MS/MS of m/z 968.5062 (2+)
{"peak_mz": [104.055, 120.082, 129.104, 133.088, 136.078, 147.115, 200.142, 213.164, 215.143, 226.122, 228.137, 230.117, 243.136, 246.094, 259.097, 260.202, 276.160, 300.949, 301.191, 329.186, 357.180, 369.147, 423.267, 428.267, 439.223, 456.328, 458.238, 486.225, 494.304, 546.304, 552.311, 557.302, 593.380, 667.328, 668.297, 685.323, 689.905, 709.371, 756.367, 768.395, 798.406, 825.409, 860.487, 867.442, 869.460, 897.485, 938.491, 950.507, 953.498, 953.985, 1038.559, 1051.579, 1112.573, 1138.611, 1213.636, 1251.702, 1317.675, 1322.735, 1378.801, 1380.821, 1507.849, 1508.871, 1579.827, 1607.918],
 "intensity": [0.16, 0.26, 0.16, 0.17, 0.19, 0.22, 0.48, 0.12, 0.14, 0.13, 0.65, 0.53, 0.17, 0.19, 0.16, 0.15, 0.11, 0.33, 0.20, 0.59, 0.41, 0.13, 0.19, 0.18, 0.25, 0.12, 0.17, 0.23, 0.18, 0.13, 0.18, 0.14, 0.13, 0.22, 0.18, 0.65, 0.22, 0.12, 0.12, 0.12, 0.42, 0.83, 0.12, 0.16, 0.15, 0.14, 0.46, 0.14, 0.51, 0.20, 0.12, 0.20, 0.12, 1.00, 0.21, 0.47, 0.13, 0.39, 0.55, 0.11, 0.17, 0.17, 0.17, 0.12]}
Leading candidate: NLEEQAISLIGTDIYEK
Conf.: 90%
Modified residues: none
Elemental formula: C85H138N20O31
Precursor mass error: +7.3 ppm
Intensity explained: 54%
Bond coverage: 14 of 16
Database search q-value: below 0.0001
Observed mass: 1934.998 Da
Annotation: y(10) (1138.611), y(7) (825.409), b(2) (228.137), b(6) (685.323), a(3) (329.186), a(2) (200.142), y(11) (1251.702), y(8) (938.491), b(7) (798.406), b(3) (357.180), y(12) (1322.735), y(3) (439.223), b(4) (486.225), y(1) (147.115), y(9) (1051.579), imm. Y (136.078), y(4) (552.311), b(6)-NH3 (668.297), internal-LE (243.136), y(14) (1579.827), internal-EE (259.097), y(1)-H2O (129.104), internal-LE-CO (215.143), y(6) (768.395), y(2) (276.160)

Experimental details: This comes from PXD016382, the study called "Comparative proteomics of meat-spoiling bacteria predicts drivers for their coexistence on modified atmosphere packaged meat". Conditions of this sample: material: bacterial cells; medium: meat simulation medium; time: exponential growth phase. For digestion, trypsin was used. The measurements used Q Exactive HF-X as the mass spectrometer and HCD for fragmentation.